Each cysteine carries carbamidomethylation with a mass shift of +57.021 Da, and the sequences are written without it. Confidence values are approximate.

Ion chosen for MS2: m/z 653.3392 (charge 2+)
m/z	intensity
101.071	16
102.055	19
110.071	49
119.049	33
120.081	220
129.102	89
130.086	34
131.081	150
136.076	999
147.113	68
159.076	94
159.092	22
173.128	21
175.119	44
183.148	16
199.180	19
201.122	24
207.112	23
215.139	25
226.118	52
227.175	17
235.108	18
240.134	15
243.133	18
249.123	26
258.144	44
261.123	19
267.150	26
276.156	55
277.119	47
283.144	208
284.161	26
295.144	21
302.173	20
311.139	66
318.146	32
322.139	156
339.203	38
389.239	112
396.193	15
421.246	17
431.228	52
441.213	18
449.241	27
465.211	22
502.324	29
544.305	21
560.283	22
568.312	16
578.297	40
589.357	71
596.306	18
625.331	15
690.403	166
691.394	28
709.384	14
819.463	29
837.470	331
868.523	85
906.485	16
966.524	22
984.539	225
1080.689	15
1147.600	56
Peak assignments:
Imm-E: 102.055
Imm-F: 120.081
y1-H2O: 129.102
y1-NH3: 130.086
a2: 131.081
Imm-Y: 136.076
y1: 147.113
b2: 159.076
internal SI-CO: 173.128
internal II-CO: 199.180
internal SI: 201.122
internal AY-CO: 207.112
internal IE-CO: 215.139
internal II: 227.175
internal AY: 235.108
internal IE: 243.133
internal FT: 249.123
y2-H2O: 258.144
internal FF-CO: 267.150
y2: 276.156
internal YF-CO: 283.144
internal FF: 295.144
internal YF: 311.139
b3: 322.139
y3: 389.239
internal FFT: 396.193
internal FTSI: 449.241
y4: 502.324
y5: 589.357
y6: 690.403
y7-H2O: 819.463
y7: 837.470
y8-H2O: 966.524
y8: 984.539
y9: 1147.600
Leading candidate: SAYFFTSIIEK
Reliability: confident, 99%
Modified residues: none
Elemental formula: C63H92N12O18
Calculated mass: 1304.6653 Da
Precursor error: -1.1 ppm
Intensity explained: 81%
Bonds covered: 9 of 10
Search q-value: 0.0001
Species: Mus musculus
Observed mass: 1304.664 Da
Order not fixed by the main ion series: S1-A2

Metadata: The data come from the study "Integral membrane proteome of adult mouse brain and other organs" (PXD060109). The sample was obtained from Mus musculus. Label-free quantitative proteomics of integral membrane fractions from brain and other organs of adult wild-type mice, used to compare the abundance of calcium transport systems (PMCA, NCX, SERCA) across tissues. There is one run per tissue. Sample details: genotype: wild type; material: intestine; extract: integral membrane fraction (carbonate-extracted); time: adult. The peptides result from digestion with trypsin.